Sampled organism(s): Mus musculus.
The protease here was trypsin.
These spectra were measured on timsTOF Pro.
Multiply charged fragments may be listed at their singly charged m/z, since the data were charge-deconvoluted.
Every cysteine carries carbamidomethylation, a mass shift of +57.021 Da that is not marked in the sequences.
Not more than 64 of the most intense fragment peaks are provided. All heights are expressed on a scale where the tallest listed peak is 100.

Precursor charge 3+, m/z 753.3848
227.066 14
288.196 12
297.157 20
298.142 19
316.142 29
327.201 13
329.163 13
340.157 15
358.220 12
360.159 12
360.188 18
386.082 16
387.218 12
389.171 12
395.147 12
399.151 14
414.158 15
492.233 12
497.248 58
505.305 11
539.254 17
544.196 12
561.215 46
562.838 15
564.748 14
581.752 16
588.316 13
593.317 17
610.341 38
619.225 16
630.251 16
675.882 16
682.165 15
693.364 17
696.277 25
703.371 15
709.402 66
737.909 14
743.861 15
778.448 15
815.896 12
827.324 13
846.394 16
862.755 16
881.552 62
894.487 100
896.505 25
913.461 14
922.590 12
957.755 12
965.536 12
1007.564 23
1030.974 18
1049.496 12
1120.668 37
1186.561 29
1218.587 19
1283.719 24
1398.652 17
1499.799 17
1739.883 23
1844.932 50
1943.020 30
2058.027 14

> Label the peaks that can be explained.
297.157 y5-17^2, 298.142 b3-18, 497.248 y4, 593.317 y5-17, 610.341 y5, 709.402 y6, 846.394 b8, 894.487 y8, 913.461 y16-18^2, 1007.564 y9, 1120.668 y10, 1283.719 y11, 1499.799 y13, 1739.883 y15-17, 1943.020 y17, 2058.027 y18

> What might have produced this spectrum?
* LSDVSQESEYLIGQVLHANR 0.99